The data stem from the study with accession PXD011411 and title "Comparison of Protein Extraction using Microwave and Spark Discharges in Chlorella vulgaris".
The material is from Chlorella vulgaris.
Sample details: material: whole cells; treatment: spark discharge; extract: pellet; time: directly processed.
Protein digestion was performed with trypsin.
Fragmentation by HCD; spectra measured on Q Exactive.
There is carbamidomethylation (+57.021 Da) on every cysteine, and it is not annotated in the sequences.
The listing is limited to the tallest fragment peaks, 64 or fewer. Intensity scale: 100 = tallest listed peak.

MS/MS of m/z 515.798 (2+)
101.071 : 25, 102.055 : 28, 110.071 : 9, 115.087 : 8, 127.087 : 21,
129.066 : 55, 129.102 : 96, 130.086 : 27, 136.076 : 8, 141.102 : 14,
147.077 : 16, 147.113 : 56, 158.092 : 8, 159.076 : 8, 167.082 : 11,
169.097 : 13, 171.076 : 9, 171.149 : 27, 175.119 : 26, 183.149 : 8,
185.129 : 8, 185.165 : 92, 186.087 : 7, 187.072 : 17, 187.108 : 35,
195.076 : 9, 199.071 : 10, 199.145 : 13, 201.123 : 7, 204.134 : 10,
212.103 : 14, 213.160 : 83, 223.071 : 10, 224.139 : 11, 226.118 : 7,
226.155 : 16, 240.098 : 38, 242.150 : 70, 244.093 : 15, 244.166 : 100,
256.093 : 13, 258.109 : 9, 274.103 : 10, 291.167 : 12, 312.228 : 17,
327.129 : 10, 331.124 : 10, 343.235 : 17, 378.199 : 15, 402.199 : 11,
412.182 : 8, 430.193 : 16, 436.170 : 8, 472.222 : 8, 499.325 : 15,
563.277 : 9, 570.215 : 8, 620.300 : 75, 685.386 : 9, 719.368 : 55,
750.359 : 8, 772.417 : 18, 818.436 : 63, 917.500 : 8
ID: IVVVGGQSSGK
Assignment confidence: almost certain, 99%
Modified residues: none | Elemental formula: C44H79N13O15 | Calculated monoisotopic mass: 1029.5819 Da | Explained intensity: 46% | Bond coverage: 9 of 10 | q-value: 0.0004 | Source protein: Uncharacterized protein (D9Q98_001183, A0A9D4U045) | Order taken from the database: G6-Q7
Matched peaks: 147.113 = y1, 204.134 = y2, 291.167 = y3, 378.199 = y4, 563.277 = y6, 620.300 = y7, 719.368 = y8, 818.436 = y9, 917.500 = y10, 213.160 = b2, 312.228 = b3, 129.102 = y1-H2O, 130.086 = y1-NH3, 187.108 = y2-NH3, 185.165 = a2, 101.071 = imm(Q)